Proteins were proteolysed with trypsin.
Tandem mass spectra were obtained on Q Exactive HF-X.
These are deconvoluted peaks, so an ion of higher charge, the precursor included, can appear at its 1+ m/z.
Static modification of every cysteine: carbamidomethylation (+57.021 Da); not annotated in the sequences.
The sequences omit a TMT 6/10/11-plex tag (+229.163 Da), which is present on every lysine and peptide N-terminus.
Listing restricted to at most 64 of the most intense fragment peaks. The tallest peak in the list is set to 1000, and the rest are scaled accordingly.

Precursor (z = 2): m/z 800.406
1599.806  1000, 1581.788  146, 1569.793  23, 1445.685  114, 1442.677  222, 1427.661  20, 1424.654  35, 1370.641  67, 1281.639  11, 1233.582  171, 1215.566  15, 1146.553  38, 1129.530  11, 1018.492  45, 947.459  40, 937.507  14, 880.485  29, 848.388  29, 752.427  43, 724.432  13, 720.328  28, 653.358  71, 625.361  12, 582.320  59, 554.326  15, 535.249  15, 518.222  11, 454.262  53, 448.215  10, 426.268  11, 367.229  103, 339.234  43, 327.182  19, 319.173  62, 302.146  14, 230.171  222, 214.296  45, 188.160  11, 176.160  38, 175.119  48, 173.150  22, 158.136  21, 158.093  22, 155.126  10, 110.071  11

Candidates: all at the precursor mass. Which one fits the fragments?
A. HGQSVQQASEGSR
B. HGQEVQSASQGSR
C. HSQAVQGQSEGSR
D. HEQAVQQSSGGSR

Answer: C

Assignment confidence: high, 99%
Ion assignments:
* 1599.81 = parent
* 230.17 = intact tag
* 1233.58 = y12
* 367.23 = b1
* 653.36 = b4
* 319.17 = y3
* 582.32 = b3
* 454.26 = b2
* 175.12 = y1
* 1018.49 = y10
* 339.23 = a1
* 752.43 = b5
* 947.46 = y9
* 1146.55 = y11
* 848.39 = y8
* 880.49 = b6
* 720.33 = y7
* 158.09 = y1-NH3
* 554.33 = a3
* 535.25 = y5
* 1215.57 = y12-H2O
* 302.15 = y3-NH3
* 937.51 = b7
* 724.43 = a5
* 625.36 = a4
* 426.27 = a2
* 518.22 = y5-NH3
* 1281.64 = b10
* 1129.53 = y11-NH3
* 110.07 = imm. H
* 448.22 = y4